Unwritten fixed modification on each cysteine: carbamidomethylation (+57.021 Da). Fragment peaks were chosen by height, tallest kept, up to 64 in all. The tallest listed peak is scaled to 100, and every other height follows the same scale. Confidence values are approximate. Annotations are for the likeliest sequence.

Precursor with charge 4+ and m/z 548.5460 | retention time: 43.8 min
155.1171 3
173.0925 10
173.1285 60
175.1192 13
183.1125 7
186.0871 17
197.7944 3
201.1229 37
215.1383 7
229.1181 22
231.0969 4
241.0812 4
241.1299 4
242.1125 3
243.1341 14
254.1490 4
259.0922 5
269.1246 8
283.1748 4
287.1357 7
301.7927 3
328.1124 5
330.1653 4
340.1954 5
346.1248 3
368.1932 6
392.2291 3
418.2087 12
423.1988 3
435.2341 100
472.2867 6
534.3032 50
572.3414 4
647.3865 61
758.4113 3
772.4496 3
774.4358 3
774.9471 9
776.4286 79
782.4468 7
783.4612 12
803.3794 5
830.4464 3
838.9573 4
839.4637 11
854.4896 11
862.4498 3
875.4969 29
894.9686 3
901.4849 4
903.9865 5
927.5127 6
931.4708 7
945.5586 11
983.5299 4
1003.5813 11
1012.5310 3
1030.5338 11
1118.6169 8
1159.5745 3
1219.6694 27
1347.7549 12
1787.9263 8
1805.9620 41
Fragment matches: y1 +R at 175.12 | y3 +PY at 435.23 | y4 +V at 534.30 | y5 +I at 647.39 | y6 +E at 776.43 | y7 +V at 875.50 | y8 +K at 1003.58 | y9 +D at 1118.62 | y10 +T at 1219.67 | y11 +K at 1347.75 | y13 2+ +SL at 774.44 | y14 2+ +E at 838.96 | y15 +E at 1805.96 | b3 +GGA at 186.09 | b4 +T at 287.14 | y3-NH3 at 418.21 | y6-H2O at 758.41 | y14-NH3 2+ at 830.45 | y15-NH3 2+ at 894.97 | y18-NH3 2+ at 1030.53 | b4-H2O at 269.12 | b5-H2O at 368.19 | AT internal at 173.09 | TV-CO internal at 173.13 | TV-H2O internal at 183.11 | TV internal at 201.12 | EI-CO internal at 215.14 | VE internal at 229.12 | EE-CO internal at 231.10 | EE-H2O internal at 241.08 | EI internal at 243.13 | EE internal at 259.09 | EES-H2O internal at 328.11 | TVE internal at 330.17 | EES internal at 346.12
Proposed sequence: GGATVEESLKTDKVEIVPYR
Assignment confidence: almost certain
Modifications: none; Molecular formula: C96H159N25O33; Calculated mass: 2190.1532 Da; Protein: dihydroorotase (SMACR_05564, A0A8S8ZXF4); Residues the ladder does not order: G1-A3, S8-L9, P18-Y19

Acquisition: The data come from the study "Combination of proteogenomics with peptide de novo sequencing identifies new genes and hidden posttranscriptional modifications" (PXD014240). Material from Sordaria macrospora was analysed. Sample conditions: strain: R19027 (wild type); genotype: wild type; genome: PRJNA391581; material: mycelium; time: 7 days; medium: BMM liquid medium; method: trypsin digestion, pH 8. Protein cleavage by trypsin.